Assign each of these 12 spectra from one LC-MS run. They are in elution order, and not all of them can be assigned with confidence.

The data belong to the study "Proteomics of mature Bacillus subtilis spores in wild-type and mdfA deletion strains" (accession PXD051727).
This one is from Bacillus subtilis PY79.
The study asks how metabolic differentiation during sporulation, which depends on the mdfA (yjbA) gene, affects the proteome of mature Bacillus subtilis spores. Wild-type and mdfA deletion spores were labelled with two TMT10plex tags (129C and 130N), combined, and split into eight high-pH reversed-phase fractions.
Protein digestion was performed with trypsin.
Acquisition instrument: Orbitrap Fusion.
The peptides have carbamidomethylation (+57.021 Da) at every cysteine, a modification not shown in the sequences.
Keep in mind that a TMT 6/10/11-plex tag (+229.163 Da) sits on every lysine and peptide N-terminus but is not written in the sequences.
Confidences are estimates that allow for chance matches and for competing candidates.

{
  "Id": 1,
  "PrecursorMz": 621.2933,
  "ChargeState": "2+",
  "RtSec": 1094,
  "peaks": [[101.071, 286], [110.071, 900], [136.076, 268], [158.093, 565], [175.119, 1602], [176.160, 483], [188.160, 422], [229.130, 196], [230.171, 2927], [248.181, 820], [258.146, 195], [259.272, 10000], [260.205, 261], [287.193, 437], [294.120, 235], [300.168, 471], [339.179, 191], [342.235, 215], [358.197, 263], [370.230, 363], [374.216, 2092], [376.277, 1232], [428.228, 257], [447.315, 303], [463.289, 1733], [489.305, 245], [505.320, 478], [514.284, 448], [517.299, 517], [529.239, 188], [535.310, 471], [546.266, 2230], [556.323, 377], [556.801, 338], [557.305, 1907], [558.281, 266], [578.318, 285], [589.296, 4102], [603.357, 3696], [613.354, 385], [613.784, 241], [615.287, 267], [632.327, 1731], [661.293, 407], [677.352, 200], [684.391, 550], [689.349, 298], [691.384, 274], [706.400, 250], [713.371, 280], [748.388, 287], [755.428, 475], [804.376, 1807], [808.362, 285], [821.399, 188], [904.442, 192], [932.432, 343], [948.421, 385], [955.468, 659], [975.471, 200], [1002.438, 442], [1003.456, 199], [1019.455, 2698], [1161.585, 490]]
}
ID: GM[Oxidation]FN[Deamidated]GDQAR
Estimated probability: 85%
Not ruled out: other - 15%
Fragment ions: 589.296 (prec-64^2), 230.171 (whole tag), 546.266 (y5), 374.216 (y3), 804.376 (b6-64), 632.327 (b4-64), 175.119 (y1), 158.093 (y1-17), 517.299 (b3-64), 287.193 (b1), 661.293 (y6), 370.230 (b2-64), 932.432 (b7-64), 689.349 (b5-64), 101.071 (Imm-Q), 808.362 (y7), 229.130 (y2-17), 529.239 (y5-17)

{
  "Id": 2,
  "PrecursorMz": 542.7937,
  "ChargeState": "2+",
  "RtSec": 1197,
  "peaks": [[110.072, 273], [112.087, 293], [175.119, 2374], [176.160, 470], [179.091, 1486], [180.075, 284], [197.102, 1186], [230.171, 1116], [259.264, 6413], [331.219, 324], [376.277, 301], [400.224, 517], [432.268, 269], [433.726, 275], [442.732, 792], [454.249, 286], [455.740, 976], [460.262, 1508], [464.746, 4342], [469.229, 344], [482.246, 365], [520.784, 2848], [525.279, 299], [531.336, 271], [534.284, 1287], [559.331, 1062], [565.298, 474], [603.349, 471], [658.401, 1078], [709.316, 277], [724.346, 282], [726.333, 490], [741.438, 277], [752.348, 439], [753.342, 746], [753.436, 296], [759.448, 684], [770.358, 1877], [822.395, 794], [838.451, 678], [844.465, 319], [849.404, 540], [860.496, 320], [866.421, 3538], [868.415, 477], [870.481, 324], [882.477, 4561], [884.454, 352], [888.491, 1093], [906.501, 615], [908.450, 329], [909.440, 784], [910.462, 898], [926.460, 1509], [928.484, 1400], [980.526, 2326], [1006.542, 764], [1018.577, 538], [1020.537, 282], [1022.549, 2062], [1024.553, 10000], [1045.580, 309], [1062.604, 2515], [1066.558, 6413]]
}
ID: TEVVTER plus a sodium ion in place of a proton (+21.982 Da), site not determined
Estimated probability: 40%
Not ruled out: other - 60%
Fragment ions: 175.119 (y1), 460.262 (b2), 534.284 (prec-17^2), 230.171 (whole tag), 658.401 (b4), 559.331 (b3), 759.448 (b5), 331.219 (b1), 112.087 (Imm-R-17), 741.438 (b5-18), 531.336 (a3), 432.268 (a2)

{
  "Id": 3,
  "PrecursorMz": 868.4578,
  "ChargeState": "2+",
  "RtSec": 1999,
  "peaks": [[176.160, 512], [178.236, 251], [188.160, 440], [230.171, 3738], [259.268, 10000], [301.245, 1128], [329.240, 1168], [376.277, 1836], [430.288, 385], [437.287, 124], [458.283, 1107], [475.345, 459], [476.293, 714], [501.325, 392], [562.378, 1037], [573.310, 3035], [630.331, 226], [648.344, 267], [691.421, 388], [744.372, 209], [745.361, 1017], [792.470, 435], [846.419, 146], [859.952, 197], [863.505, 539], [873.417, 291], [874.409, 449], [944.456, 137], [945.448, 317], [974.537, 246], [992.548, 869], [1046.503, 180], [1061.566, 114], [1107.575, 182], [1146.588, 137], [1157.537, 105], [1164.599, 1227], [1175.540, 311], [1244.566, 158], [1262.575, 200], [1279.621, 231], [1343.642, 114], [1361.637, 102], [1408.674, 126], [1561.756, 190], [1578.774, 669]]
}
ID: VEN[Deamidated]GNEATESVK
Estimated probability: 98%
Fragment ions: 230.171 (whole tag), 573.310 (b3), 376.277 (y1), 329.240 (b1), 301.245 (a1), 458.283 (b2), 562.378 (y3), 992.548 (y7), 863.505 (y6), 475.345 (y2), 792.470 (y5), 691.421 (y4), 430.288 (a2), 873.417 (b6), 974.537 (y7-18), 630.331 (b4), 744.372 (b5), 859.952 (prec-17^2), 944.456 (b7), 1146.588 (y9-17)

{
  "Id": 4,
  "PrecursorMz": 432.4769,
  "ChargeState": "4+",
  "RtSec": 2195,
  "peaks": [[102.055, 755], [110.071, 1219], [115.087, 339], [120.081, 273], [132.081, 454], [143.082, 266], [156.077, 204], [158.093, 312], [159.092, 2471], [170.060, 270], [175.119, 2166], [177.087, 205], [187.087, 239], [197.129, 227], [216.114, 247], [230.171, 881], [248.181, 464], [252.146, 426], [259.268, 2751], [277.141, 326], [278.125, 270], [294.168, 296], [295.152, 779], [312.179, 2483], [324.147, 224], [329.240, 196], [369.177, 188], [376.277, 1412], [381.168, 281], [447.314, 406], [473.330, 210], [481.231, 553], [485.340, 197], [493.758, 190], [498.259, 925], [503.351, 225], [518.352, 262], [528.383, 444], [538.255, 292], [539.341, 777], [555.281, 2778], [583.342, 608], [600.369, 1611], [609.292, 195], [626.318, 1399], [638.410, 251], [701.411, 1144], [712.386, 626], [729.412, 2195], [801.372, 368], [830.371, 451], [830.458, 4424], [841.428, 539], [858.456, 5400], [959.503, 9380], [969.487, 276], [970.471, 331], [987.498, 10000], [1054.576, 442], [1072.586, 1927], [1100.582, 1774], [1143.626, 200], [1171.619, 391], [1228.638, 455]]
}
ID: VRDEEELAGWHR isolated at M+1
Estimated probability: 99%
Fragment ions: 987.498 (b6), 959.503 (a6), 858.456 (b5), 830.458 (a5), 555.281 (y4), 312.179 (y2), 159.092 (Imm-W), 729.412 (b4), 175.119 (y1), 1072.586 (a7), 1100.582 (b7), 600.369 (b3), 626.318 (y5), 110.071 (Imm-H), 498.259 (y3), 230.171 (whole tag), 295.152 (y2-17), 102.055 (Imm-E), 712.386 (b4-17), 583.342 (b3-17), 481.231 (y3-17), 841.428 (b5-17), 1228.638 (b9), 1171.619 (b8), 970.471 (b6-17), 158.093 (y1-17), 294.168 (y2-18), 538.255 (y4-17), 381.168 (internal GWH), 969.487 (b6-18), 324.147 (internal WH), 1143.626 (a8), 485.340 (b2), 329.240 (b1), 609.292 (y5-17)

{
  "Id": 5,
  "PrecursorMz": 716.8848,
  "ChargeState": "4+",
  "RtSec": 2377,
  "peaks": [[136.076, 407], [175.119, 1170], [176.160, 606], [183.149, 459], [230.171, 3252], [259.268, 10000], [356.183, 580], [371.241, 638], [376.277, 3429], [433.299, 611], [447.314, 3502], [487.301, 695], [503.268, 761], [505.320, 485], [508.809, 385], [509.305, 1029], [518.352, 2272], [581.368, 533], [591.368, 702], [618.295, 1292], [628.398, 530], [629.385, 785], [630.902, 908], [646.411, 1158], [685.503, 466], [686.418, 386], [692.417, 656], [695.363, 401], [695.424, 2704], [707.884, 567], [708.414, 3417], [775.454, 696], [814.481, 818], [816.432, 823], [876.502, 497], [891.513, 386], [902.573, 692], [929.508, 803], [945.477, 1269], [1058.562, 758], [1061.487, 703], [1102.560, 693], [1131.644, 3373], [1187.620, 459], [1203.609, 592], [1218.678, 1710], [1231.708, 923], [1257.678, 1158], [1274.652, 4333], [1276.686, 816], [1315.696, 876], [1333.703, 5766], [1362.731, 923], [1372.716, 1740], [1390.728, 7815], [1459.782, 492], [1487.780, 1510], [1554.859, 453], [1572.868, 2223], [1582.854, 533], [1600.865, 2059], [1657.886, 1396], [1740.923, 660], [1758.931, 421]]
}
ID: KVSEN[Deamidated]NSN[Deamidated]GPIGTTETEQAAK
Estimated probability: 85%
Not ruled out: KVSENN[Deamidated]SN[Deamidated]GPIGTTETEQAAK - 15%
Same sequence; the site is what is uncertain.
Fragment ions under the best match: 1390.728 (b9), 1333.703 (b8), 447.314 (y2), 376.277 (y1), 1131.644 (b6), 230.171 (whole tag), 518.352 (y3), 1572.868 (a11), 1600.865 (b11), 1372.716 (b9-18), 1218.678 (b7), 1487.780 (b10), 1657.886 (b12), 646.411 (y4), 509.305 (b5^2), 1362.731 (a9), 1315.696 (b8-18), 629.385 (y4-17), 775.454 (y5), 902.573 (b4), 1740.923 (b13-18), 1582.854 (b11-18), 628.398 (y4-18), 876.502 (y6), 1459.782 (a10), 1758.931 (b13)

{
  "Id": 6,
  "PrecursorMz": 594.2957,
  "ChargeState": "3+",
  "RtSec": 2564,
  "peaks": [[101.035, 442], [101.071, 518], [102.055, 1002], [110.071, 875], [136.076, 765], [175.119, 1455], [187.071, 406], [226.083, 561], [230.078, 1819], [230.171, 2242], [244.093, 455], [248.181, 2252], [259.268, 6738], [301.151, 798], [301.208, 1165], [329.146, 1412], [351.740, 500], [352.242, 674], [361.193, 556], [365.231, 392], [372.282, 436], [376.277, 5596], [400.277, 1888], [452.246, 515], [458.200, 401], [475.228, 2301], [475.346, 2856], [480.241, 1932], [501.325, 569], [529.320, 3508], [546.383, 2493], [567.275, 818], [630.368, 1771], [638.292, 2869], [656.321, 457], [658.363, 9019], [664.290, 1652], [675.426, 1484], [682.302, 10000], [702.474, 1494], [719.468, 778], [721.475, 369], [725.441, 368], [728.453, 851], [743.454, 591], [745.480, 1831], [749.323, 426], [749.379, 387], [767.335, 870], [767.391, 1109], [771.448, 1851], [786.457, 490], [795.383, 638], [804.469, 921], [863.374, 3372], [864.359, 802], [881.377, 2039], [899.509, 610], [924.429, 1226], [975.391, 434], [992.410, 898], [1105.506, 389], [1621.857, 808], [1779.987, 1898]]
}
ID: AVEELQNEYGQDR isolated at M+1
Estimated probability: 99%
Fragment ions: 658.363 (b4), 529.320 (b3), 863.374 (y7-18), 638.292 (y5), 475.228 (y4), 230.171 (whole tag), 881.377 (y7), 400.277 (b2), 771.448 (b5), 630.368 (a4), 175.119 (y1), 301.208 (b1), 102.055 (Imm-E), 992.410 (y8-17), 767.335 (y6), 864.359 (y7-17), 136.076 (Imm-Y), 899.509 (b6), 743.454 (a5), 501.325 (a3), 226.083 (internal NE-18), 101.071 (Imm-Q), 244.093 (internal NE), 372.282 (a2), 749.323 (y6-18), 458.200 (y4-17)

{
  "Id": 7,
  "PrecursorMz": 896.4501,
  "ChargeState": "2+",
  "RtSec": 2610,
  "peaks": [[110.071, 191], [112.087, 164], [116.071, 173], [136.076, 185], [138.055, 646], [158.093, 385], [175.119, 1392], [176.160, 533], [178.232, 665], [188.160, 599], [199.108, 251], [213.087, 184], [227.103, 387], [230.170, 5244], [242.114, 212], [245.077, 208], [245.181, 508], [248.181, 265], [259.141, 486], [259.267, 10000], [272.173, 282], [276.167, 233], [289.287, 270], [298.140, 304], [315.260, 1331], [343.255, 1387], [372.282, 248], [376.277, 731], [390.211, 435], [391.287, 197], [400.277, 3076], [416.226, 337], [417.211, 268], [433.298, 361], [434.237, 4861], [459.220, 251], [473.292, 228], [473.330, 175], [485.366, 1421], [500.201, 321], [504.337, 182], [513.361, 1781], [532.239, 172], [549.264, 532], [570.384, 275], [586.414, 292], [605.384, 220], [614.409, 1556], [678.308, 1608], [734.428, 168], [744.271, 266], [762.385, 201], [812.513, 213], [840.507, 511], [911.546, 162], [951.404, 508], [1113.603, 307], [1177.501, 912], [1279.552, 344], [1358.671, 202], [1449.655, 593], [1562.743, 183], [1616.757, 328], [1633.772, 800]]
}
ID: LGITPEASDEDGTTR isolated at M+1
Estimated probability: 99%
Fragment ions: 230.170 (whole tag), 434.237 (y4), 400.277 (b2), 513.361 (b3), 678.308 (y6), 614.409 (b4), 485.366 (a3), 175.119 (y1), 343.255 (b1), 315.260 (a1), 1177.501 (y11), 549.264 (y5), 840.507 (b6), 951.404 (y9), 259.141 (y2-17), 227.103 (internal PE), 158.093 (y1-17), 416.226 (y4-18), 500.201 (internal PEASD), 1113.603 (b9), 298.140 (internal PEA), 586.414 (a4), 417.211 (y4-17), 199.108 (internal TP), 372.282 (a2), 276.167 (y2), 812.513 (a6), 245.077 (internal DE), 532.239 (y5-17), 112.087 (Imm-R-17), 911.546 (b7)

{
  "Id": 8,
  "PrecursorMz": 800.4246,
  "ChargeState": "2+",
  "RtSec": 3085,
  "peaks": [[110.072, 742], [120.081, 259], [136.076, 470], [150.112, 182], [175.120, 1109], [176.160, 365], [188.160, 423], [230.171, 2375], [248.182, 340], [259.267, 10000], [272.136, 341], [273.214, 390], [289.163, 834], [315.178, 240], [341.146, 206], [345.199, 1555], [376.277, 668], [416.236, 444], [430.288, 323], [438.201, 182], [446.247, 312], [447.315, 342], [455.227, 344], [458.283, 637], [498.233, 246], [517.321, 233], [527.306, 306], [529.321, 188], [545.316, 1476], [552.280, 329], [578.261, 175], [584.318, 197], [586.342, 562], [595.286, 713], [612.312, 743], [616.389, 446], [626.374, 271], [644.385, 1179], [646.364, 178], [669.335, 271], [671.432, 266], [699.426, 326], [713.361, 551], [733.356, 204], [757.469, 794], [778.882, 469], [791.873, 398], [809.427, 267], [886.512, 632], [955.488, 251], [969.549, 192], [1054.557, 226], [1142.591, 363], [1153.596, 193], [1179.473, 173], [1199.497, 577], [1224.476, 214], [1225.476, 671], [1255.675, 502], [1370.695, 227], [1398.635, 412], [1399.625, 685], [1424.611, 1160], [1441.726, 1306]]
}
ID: DLSVIETPPENR isolated at M+1
Estimated probability: 90%
Fragment ions: 230.171 (whole tag), 345.199 (b1), 545.316 (b3), 644.385 (b4), 175.120 (y1), 289.163 (y2), 757.469 (b5), 612.312 (y5), 595.286 (y5-17), 458.283 (b2), 886.512 (b6), 713.361 (y6), 616.389 (a4), 272.136 (y2-17), 430.288 (a2), 527.306 (b3-18), 626.374 (b4-18), 955.488 (y8), 498.233 (y4-17), 517.321 (a3), 1054.557 (y9), 341.146 (internal PEN), 969.549 (b7-18), 438.201 (internal PPEN)

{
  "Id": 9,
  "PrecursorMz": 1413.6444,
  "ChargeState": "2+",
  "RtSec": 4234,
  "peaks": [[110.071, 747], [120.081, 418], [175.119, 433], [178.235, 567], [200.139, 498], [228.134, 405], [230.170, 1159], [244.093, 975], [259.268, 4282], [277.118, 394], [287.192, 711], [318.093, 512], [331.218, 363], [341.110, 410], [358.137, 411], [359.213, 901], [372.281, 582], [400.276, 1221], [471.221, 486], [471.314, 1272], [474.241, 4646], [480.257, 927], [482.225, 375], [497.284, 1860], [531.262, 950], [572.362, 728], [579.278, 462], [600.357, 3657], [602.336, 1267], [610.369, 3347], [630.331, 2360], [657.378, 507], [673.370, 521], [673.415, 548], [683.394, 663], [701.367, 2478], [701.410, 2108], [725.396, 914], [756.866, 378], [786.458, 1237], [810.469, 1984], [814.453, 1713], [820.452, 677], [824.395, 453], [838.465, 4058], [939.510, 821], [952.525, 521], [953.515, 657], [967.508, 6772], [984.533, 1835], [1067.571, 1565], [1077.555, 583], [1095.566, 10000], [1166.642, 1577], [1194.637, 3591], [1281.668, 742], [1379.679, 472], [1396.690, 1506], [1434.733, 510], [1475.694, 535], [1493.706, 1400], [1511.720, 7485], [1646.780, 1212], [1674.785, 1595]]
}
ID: GLAETHEQVSDDYFEGTIDQNLD isolated at M+1
Estimated probability: 90%
Not ruled out: GLAETHEQVSDDYFEGTIDQ[Deamidated]NLD - 5%
The 1 Da shift has two readings: isotope or deamidation.
Fragment ions under the best match: 1095.566 (b8), 1511.720 (b12), 967.508 (b7), 838.465 (b6), 600.357 (b4), 1194.637 (b9), 701.410 (b5), 810.469 (a6), 1674.785 (b13), 1166.642 (a9), 1067.571 (a8), 1396.690 (b11), 1493.706 (b12-18), 471.314 (b3), 400.276 (b2), 1646.780 (a13), 230.170 (whole tag), 244.093 (internal DQ), 939.510 (a7), 110.071 (Imm-H), 1281.668 (b10), 572.362 (a4), 287.192 (b1), 820.452 (b6-18), 683.394 (b5-18), 1077.555 (b8-18), 372.281 (a2), 318.093 (internal SDD), 200.139 (internal QV-28), 471.221 (y4-18), 1379.679 (b11-17), 120.081 (Imm-F), 358.137 (internal DQN), 228.134 (internal QV), 277.118 (internal FE)

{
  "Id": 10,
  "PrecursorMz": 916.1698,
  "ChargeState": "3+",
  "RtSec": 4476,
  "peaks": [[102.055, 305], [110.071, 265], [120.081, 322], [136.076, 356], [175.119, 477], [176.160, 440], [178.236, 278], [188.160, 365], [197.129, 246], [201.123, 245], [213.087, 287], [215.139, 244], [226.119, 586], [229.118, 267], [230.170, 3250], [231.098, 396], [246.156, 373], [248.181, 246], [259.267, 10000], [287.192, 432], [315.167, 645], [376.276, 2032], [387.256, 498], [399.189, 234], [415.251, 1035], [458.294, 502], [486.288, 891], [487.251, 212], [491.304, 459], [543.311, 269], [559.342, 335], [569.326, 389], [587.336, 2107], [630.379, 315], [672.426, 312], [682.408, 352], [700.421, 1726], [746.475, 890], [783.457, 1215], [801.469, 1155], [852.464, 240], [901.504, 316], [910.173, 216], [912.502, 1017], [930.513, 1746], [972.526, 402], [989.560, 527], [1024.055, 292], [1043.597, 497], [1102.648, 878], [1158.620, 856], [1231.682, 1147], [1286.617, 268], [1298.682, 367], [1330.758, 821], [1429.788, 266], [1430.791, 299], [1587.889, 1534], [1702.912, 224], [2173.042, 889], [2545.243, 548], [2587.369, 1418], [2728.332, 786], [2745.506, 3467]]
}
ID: GQATITEIDGTVVEINEVRDK isolated at M+1
Estimated probability: 90%
Fragment ions: 2745.506 (prec), 230.170 (whole tag), 587.336 (b4), 376.276 (y1), 930.513 (b7), 700.421 (b5), 1587.889 (y12), 783.457 (b6-18), 801.469 (b6), 1231.682 (y8), 415.251 (b2), 912.502 (b7-18), 486.288 (b3), 746.475 (y4), 1102.648 (y7), 1158.620 (b9), 1330.758 (y9), 989.560 (y6), 458.294 (a3), 387.256 (a2), 1043.597 (b8), 491.304 (y2), 287.192 (b1), 972.526 (y6-17), 231.098 (internal TE), 569.326 (b4-18), 246.156 (y2^2), 1298.682 (b11-18), 682.408 (b5-18), 559.342 (a4), 630.379 (y3-17), 672.426 (a5), 102.055 (Imm-E), 213.087 (internal TE-18), 543.311 (y7-17^2), 229.118 (internal ID), 197.129 (internal TI-18), 201.123 (internal TV), 215.139 (internal TI), 1702.912 (y13), 910.173 (prec-17^3)

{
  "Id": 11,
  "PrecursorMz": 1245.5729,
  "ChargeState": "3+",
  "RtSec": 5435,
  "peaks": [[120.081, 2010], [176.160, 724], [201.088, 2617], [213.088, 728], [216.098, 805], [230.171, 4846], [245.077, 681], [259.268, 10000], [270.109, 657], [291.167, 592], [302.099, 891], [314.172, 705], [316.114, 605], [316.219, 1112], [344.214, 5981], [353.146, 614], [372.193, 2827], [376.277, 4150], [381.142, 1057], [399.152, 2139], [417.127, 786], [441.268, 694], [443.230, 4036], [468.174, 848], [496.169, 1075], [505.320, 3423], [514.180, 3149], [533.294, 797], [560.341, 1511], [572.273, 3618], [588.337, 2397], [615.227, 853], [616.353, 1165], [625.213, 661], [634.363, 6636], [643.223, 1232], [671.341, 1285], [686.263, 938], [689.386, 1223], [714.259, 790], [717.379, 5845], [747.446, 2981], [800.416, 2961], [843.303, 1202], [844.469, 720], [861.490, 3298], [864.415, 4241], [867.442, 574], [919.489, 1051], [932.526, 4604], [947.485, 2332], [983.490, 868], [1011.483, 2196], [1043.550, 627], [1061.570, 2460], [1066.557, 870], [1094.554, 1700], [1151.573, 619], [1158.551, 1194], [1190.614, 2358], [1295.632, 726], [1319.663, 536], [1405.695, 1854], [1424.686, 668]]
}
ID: NPFEM[Oxidation]FFGGSQPNGEDEAESQEEANIEEK isolated at M+1
Estimated probability: 75%
Not ruled out: NPFEM[Oxidation]FFGGSQPN[Deamidated]GEDEAESQEEANIEEK - 20%
The 1 Da shift has two readings: isotope or deamidation.
Fragment ions under the best match: 634.363 (y3), 344.214 (b1), 717.379 (b4), 230.171 (whole tag), 932.526 (y6), 864.415 (b5), 376.277 (y1), 505.320 (y2), 861.490 (y5), 747.446 (y4), 800.416 (b5-64), 201.088 (internal EA), 1061.570 (y7), 588.337 (b3), 1190.614 (y8), 947.485 (b6-64), 1011.483 (b6), 120.081 (Imm-F), 1405.695 (y10), 1094.554 (b7-64), 560.341 (a3), 689.386 (a4), 1158.551 (b7), 616.353 (y3-18), 316.219 (a1), 302.099 (internal GED), 983.490 (a6), 216.098 (internal SQ), 1295.632 (b10-64), 844.469 (y5-17), 441.268 (b2), 245.077 (internal ED), 1043.550 (y7-18), 1151.573 (b8-64), 316.114 (internal DEA)

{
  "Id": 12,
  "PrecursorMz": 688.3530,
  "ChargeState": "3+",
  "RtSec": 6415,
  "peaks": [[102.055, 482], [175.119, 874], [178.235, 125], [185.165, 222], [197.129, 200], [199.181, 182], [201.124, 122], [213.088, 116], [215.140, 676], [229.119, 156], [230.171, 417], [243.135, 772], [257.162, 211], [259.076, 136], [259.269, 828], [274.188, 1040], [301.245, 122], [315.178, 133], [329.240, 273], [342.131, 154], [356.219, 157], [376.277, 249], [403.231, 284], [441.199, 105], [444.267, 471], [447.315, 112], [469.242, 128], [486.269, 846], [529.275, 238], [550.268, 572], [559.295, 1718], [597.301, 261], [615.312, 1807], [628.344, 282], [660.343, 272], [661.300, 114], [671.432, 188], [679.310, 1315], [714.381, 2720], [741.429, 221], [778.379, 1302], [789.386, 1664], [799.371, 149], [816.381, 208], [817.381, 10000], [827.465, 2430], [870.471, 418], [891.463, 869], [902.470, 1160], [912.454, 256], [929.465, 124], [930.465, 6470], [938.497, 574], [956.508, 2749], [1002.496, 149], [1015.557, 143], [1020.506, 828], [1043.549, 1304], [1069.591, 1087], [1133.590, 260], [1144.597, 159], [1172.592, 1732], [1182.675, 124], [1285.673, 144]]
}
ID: VDDEELLELVEM[Oxidation]EVR
Estimated probability: 99%
Fragment ions: 817.381 (b5), 930.465 (b6), 956.508 (y8-64), 714.381 (y6-64), 827.465 (y7-64), 615.312 (y5-64), 1172.592 (b8), 559.295 (b3), 789.386 (a5), 679.310 (y5), 1043.549 (b7), 778.379 (y6), 902.470 (a6), 1069.591 (y9-64), 274.188 (y2), 175.119 (y1), 891.463 (y7), 486.269 (y4-64), 1020.506 (y8), 243.135 (internal EL), 215.140 (internal EL-28), 550.268 (y4), 102.055 (Imm-E), 444.267 (b2), 230.171 (whole tag), 403.231 (y3), 329.240 (b1), 1133.590 (y9), 912.454 (b6-18), 257.162 (y2-17), 1144.597 (a8), 356.219 (internal ELL), 229.119 (internal VE), 799.371 (b5-18), 1002.496 (y8-18), 1285.673 (b9), 1015.557 (a7), 1182.675 (y10-64), 301.245 (a1), 201.124 (internal VE-28), 661.300 (y5-18)